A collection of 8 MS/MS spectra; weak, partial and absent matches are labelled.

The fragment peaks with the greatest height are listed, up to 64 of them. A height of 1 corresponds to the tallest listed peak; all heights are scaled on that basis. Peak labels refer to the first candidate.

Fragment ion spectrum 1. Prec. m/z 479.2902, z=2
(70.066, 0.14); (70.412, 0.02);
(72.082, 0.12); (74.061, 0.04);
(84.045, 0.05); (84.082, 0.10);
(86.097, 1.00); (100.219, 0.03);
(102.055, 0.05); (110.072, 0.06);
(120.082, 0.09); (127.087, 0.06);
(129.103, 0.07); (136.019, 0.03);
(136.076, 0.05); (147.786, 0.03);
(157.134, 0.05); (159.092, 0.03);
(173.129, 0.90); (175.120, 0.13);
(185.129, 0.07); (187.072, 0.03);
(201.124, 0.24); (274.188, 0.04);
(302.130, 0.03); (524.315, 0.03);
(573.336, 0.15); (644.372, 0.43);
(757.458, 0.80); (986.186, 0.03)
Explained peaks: imm. V (72.082) | imm. L/I (86.097) | internal LA-CO (157.134) | a(2) (173.129) | y(1) (175.120) | internal LA (185.129) | b(2) (201.124) | y(2) (274.188) | y(4) (573.336) | y(5) (644.372) | y(6) (757.458)
Call: SILAE[Carbamidomethyl]LVR, more likely than not, 75%

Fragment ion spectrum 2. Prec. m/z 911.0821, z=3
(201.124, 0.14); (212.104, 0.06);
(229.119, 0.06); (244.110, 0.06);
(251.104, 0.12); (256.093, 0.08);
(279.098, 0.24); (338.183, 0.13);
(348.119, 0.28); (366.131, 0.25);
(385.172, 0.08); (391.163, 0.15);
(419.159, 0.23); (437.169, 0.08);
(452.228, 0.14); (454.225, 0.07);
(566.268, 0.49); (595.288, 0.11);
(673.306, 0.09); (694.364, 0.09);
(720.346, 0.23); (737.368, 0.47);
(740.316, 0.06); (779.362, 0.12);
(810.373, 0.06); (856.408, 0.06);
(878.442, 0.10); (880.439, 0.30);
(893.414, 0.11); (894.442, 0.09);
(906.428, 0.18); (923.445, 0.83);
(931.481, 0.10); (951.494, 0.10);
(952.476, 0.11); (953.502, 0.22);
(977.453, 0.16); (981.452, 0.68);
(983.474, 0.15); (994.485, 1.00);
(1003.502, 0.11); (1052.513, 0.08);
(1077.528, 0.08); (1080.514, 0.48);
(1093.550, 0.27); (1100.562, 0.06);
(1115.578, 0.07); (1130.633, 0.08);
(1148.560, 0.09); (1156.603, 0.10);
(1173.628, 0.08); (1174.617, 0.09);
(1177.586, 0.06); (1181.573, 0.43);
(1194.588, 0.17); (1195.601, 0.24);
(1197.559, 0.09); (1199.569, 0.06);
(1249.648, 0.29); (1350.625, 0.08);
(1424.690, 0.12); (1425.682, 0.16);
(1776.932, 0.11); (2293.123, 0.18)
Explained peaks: a(2) (251.104) | b(2) (279.098) | y(2) (338.183) | b(3)-H2O (348.119) | b(3) (366.131) | internal PATD (385.172) | b(4)-H2O (419.159) | b(4) (437.169) | y(3) (452.228) | y(4) (566.268) | y(5) (694.364) | y(6) (880.439) | y(7) (951.494) | y(8) (1080.514) | y(9) (1181.573) | b(23)^2 (1197.559) | y(10)-NH3 (1350.625) | y(11) (1424.690) | y(11) 13C (1425.682)
Call: YDSAPATDGSGTALGWTEAWKNNYR, more likely than not, 75%

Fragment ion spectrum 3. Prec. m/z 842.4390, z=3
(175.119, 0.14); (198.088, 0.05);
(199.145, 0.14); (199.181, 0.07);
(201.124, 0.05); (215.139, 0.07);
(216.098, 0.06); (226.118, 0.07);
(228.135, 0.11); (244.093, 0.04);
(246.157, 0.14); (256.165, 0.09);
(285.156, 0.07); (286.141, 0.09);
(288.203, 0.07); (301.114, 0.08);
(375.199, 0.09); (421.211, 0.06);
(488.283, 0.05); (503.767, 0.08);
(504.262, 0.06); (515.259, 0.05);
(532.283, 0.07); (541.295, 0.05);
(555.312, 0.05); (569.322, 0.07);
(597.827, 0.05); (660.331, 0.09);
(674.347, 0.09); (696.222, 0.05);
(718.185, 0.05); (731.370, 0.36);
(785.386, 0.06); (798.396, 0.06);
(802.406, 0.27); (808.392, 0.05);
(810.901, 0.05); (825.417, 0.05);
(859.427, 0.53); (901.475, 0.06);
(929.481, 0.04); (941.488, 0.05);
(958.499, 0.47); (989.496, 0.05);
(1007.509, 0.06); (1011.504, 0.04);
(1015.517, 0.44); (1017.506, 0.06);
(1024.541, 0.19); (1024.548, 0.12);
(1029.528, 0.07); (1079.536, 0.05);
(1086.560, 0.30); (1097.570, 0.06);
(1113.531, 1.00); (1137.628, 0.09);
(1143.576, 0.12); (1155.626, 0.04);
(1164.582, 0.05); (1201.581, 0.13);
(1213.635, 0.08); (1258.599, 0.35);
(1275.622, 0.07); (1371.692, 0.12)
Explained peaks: y(1) (175.119) | internal DGQ (301.114) | y(3) (375.199) | b(10)^2 (555.312) | y(6) (674.347) | y(7)-NH3 (785.386) | y(7) (802.406) | y(8)-NH3 (941.488) | y(8) (958.499) | y(9) (1086.560) | y(10) (1143.576) | y(11) (1258.599)
Call: DM[Oxidation]LSLHALVLRDGQRQALDAER at M+2, about even, 50%; or DM[Oxidation]LSLHALVLRDGQ[Deamidated]RQALDAER at M+1, less likely, 10%

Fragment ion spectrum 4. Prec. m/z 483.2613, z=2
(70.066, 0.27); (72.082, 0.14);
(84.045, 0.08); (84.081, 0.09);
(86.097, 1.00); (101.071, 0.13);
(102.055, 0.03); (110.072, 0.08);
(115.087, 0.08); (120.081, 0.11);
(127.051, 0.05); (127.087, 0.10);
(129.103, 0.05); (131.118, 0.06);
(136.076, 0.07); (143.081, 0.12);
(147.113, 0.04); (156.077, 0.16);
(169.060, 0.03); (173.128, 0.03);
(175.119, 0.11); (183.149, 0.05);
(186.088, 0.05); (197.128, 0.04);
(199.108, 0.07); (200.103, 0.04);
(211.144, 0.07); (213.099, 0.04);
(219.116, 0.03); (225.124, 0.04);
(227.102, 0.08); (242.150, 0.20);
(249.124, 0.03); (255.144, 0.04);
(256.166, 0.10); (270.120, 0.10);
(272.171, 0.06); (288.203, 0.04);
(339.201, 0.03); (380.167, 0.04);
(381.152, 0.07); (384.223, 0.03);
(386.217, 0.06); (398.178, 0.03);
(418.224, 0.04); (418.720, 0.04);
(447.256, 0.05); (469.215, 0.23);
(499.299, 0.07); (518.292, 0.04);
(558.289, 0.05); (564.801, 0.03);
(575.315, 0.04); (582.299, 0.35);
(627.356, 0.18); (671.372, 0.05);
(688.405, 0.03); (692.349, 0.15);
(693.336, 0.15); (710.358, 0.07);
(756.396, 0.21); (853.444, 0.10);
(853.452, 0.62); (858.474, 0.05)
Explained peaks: imm. Q-NH3 (84.045) | imm. L/I (86.097) | imm. Q (101.071) | imm. H (110.072) | a(2) (115.087) | b(2) (143.081) | y(1) (156.077) | y(2) (213.099) | b(3) (256.166) | y(3) (270.120) | y(4)-H2O (380.167) | y(4)-NH3 (381.152) | b(4) (384.223) | y(4) (398.178) | y(5) (469.215) | y(6) (582.299) | y(7)-NH3 (693.336) | y(7) (710.358)
Call: AALQLAQGGH, almost certain, 99%
Elemental formula: C41H68N14O13
Error: -1.0 ppm

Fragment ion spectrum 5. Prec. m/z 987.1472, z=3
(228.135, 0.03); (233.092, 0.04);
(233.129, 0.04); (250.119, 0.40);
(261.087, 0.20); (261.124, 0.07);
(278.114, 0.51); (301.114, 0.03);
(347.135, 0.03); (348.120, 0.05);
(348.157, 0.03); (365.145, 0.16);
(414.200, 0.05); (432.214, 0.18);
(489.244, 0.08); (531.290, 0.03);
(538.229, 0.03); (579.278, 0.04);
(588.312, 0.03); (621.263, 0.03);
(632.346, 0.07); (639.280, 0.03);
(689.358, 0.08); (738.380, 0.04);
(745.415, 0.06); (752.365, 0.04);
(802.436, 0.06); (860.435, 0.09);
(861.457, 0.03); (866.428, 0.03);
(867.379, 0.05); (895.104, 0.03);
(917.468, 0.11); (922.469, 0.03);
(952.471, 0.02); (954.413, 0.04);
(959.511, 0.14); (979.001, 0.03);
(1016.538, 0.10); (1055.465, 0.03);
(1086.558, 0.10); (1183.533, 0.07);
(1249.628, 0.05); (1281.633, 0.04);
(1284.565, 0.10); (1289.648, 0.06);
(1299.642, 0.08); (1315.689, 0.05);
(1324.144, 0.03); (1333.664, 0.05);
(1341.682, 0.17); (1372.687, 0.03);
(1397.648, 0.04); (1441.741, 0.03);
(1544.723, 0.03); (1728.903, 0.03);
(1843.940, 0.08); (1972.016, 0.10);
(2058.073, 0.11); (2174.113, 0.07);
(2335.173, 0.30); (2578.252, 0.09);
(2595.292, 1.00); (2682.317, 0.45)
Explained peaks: internal PY-CO (233.129) | a(2) (250.119) | b(2)-NH3 (261.087) | internal PY (261.124) | b(2) (278.114) | b(3)-H2O (347.135) | b(3)-NH3 (348.120) | internal YSP (348.157) | b(3) (365.145) | y(4) (432.214) | y(5) (531.290) | internal PYYN (538.229) | y(6) (632.346) | internal PYYNT (639.280) | y(7) (745.415) | internal PYYNTI (752.365) | y(8) (860.435) | y(16)^2 (922.469) | y(9) (959.511) | y(17)^2 (979.001) | y(19)^2 (1086.558) | y(21)^2 (1249.628) | y(22)-NH3^2 (1289.648) | y(12) (1315.689) | y(23)^2 (1341.682) | y(15) (1728.903) | y(16) (1843.940) | y(18) (2058.073) | y(20) (2335.173) | y(22)-NH3 (2578.252) | y(22) (2595.292) | y(23) (2682.317)
Call: NYSPYYNTIDD[Carbamidomethyl]LKDQIVDLTVGNNK, less likely, 35%; or NYSPYYNTIDDLKDQIVD[Carbamidomethyl]LTVGNNK, less likely, 10%; or NYSPYYNTIDDLKD[Carbamidomethyl]QIVDLTVGNNK, less likely, 5%; or NYSPYYNTID[Carbamidomethyl]DLKDQIVDLTVGNNK, less likely, 5%

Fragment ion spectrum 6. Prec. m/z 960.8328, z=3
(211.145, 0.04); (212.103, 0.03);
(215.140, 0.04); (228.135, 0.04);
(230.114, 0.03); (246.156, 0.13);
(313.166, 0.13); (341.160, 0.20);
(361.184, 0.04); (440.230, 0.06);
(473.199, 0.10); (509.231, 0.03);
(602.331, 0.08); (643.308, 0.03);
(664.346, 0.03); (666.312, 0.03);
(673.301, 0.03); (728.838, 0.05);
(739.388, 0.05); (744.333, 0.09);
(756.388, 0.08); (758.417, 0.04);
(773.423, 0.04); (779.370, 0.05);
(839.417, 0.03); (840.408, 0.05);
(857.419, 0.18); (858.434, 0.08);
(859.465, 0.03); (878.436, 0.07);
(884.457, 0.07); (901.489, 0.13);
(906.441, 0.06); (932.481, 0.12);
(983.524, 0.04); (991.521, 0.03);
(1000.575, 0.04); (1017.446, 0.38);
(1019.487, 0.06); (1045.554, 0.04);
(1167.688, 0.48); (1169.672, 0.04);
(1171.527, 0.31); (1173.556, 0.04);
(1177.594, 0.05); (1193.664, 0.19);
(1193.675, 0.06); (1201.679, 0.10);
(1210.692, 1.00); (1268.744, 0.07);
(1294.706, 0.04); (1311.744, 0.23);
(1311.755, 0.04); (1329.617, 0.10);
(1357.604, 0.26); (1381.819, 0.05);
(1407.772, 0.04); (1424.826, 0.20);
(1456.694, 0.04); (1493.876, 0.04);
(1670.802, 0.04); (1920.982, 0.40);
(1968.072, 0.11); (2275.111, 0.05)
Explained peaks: internal PL (211.145) | internal LT (215.140) | internal VQ (228.135) | y(2) (246.156) | internal PGW (341.160) | y(3) (361.184) | internal PGWV (440.230) | y(5) (602.331) | b(6) (673.301) | b(7) (744.333) | y(6) (773.423) | b(8)-H2O (839.417) | b(8) (857.419) | y(7)-NH3 (884.457) | y(7) (901.489) | y(8)-NH3 (983.524) | b(9) (1017.446) | b(11) (1171.527) | y(10)-NH3 (1193.664) | y(10) (1210.692) | y(11)-NH3 (1294.706) | y(11) (1311.744) | a(12) (1329.617) | b(12) (1357.604) | y(12) (1424.826) | b(13) (1456.694) | b(15) (1670.802)
Call: TPVTC[Carbamidomethyl]NAIC[Carbamidomethyl]PGWVLTPLVQK[Carbamyl]QIDAR, highly likely, 85%
Elemental formula: C126H206N36O37S2
Error: -0.7 ppm

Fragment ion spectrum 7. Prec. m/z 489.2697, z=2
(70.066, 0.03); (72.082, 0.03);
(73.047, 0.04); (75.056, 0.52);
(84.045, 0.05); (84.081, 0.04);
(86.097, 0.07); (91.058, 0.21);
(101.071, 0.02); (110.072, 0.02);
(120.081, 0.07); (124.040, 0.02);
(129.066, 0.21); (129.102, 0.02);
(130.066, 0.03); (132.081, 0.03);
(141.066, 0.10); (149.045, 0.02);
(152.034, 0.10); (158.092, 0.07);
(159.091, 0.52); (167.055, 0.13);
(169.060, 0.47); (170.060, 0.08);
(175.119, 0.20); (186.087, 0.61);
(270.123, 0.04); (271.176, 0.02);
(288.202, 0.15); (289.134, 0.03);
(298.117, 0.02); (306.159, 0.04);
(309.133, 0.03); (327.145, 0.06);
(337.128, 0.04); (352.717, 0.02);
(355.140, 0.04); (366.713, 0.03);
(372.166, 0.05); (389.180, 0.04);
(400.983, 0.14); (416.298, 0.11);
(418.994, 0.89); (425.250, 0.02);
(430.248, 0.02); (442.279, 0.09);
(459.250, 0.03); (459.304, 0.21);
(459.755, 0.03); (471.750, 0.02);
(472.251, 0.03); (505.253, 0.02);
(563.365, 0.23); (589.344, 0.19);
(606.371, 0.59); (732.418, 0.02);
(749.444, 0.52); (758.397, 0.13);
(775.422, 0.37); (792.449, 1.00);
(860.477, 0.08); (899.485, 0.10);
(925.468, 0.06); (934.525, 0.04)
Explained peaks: imm. Q-NH3 (84.045) | imm. L/I (86.097) | imm. Q (101.071) | imm. F (120.081) | a(2) (158.092) | imm. W (159.091) | b(2)-NH3 (169.060) | y(1) (175.119) | b(2) (186.087) | y(2)-NH3 (271.176) | y(2) (288.202) | b(3)-NH3 (355.140) | b(3) (372.166) | y(3)-NH3 (442.279) | y(3) (459.304) | internal WFK[Carbamyl] (505.253) | y(4)-NH3 (589.344) | y(4) (606.371) | y(5)-NH3 (775.422) | y(5) (792.449)
Call: GQWFK[Carbamyl]LR, highly likely, 90%
Elemental formula: C46H68N14O10
Error: +0.6 ppm

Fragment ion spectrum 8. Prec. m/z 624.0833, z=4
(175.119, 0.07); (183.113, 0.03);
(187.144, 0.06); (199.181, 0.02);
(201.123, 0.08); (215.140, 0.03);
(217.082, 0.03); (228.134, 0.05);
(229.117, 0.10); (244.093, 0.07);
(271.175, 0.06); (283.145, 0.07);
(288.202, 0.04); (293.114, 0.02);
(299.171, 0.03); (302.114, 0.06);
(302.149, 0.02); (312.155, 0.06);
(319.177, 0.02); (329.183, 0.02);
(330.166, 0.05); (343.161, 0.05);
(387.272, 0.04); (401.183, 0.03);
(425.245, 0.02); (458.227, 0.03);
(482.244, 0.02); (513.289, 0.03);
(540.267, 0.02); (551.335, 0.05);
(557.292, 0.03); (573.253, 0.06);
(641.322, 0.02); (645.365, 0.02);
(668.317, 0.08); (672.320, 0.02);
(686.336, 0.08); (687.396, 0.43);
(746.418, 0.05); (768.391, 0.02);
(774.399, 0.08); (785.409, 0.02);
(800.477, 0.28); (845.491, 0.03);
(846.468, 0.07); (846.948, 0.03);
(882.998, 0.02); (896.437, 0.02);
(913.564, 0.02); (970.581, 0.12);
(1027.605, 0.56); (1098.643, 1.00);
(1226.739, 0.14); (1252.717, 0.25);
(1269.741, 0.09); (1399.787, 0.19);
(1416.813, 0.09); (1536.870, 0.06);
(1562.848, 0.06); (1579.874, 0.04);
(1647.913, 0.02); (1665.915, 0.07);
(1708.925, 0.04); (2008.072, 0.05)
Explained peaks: y(1) (175.119) | internal TL-CO (187.144) | a(2) (201.123) | internal TL (215.140) | internal DT (217.082) | internal LN (228.134) | b(2) (229.117) | internal NE (244.093) | y(2)-NH3 (271.175) | y(2) (288.202) | internal EY (293.114) | internal AGGI (299.171) | b(3)-H2O (312.155) | internal FK[Carbamyl] (319.177) | internal TLN (329.183) | b(3) (330.166) | internal NEV (343.161) | y(3) (387.272) | b(4)-H2O (425.245) | internal TLNE (458.227) | b(5)-NH3 (540.267) | b(5) (557.292) | b(6)-H2O (668.317) | b(6) (686.336) | y(5) (687.396) | b(7) (785.409) | y(6) (800.477) | b(8)-H2O (896.437) | y(7) (913.564) | y(8) (970.581) | y(9) (1027.605) | y(10) (1098.643) | y(11)-NH3 (1252.717) | y(11) (1269.741) | y(12)-NH3 (1399.787) | y(12) (1416.813) | y(13)-NH3 (1562.848) | y(13) (1579.874) | y(14) (1708.925)
Call: IDTLNEVEYFK[Carbamyl]AGGILHYVLR, highly likely, 90%
Elemental formula: C115H177N29O33
Error: -0.9 ppm

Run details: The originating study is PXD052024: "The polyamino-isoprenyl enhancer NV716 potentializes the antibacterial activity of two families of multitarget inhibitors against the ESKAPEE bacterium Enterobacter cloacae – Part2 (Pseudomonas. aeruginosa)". Sampled organism(s): Pseudomonas aeruginosa BWHPSA046. Lysate (1 mg/mL) incubated with CyC32yne 200 µM or DMSO overnight; click reaction with desthiobiotin-PEG3-azide; acetone precipitation; streptavidin enrichment; in-gel trypsin digestion; nanoLC-MS/MS on Q Exactive Plus (HCD). Protease used: trypsin. The peptides were measured on Q Exactive Plus. Fragment peaks have been charge-reduced to 1+ wherever their charge could be determined.